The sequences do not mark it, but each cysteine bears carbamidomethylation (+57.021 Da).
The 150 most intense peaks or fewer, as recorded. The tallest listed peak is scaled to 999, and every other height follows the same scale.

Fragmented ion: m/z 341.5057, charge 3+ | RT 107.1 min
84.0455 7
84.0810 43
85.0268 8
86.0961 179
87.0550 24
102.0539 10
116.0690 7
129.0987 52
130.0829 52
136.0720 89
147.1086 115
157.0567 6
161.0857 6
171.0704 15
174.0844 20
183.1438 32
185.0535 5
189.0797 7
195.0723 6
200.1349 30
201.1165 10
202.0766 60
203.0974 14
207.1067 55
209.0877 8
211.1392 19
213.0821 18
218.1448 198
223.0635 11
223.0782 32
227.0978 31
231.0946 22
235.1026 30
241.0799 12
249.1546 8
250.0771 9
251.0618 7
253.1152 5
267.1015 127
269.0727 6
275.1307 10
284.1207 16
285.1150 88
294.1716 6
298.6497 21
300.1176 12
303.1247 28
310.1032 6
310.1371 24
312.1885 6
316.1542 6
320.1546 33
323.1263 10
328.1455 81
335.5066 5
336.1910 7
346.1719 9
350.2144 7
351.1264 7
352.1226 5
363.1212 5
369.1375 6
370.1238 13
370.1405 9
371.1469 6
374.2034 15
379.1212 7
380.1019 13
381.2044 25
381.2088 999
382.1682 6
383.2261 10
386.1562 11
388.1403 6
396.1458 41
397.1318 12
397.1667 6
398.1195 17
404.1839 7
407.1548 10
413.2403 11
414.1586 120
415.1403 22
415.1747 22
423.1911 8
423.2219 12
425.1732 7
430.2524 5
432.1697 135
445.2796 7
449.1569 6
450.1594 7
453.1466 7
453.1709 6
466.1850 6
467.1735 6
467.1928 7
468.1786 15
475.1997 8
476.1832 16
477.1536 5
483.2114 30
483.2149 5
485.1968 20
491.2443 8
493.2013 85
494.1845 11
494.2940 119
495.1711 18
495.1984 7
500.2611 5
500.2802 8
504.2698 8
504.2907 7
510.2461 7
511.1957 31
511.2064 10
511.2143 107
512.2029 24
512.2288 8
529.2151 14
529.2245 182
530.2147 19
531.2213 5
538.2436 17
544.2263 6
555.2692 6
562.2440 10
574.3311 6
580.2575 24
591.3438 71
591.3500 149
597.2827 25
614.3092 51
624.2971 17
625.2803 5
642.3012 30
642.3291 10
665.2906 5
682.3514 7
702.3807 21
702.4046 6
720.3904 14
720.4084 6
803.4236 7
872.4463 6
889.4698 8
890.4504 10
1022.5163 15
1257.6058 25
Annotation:
imm K-NH3: 84.0810
imm L/I: 86.0961
a1+: 87.0550
imm E: 102.0539
y1-NH3+: 130.0829
imm Y: 136.0720
a2+: 174.0844
b2-NH3+: 185.0535
y2+: 218.1448
internal TE: 231.0946
a3+: 275.1307
b3-H2O+: 285.1150
b3+: 303.1247
internal TEP-H2O: 310.1371
internal TEP: 328.1455
prec-H2O+++: 335.5066
internal PIY: 374.2034
y3+: 381.2088
b4-H2O+: 414.1586
b4-NH3+: 415.1403
b4+: 432.1697
y4+: 494.2940
b5-H2O+: 511.2143
b5+: 529.2245
y5-NH3+: 574.3311
y5+: 591.3500
a6+: 614.3092
b6-H2O+: 624.2971
b6-NH3+: 625.2803
b6+: 642.3012
y6-H2O+: 702.3807
y6+: 720.3904
y7-H2O+: 803.4236
y8-H2O+: 890.4504
Call: NSTEPIYAK
Certainty: strong
Modified residues: none
Precursor mass error: -12.4 ppm
Explained intensity: 61%
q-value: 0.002
Protein match: Cytotoxicity-associated immunodominant antigen (cagA, P55980)
Residues whose order the peaks leave open: N1-T3, A8-K9

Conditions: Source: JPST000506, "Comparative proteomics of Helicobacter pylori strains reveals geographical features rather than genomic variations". The sample: organism: Helicobacter pylori. Cleavage enzyme: trypsin.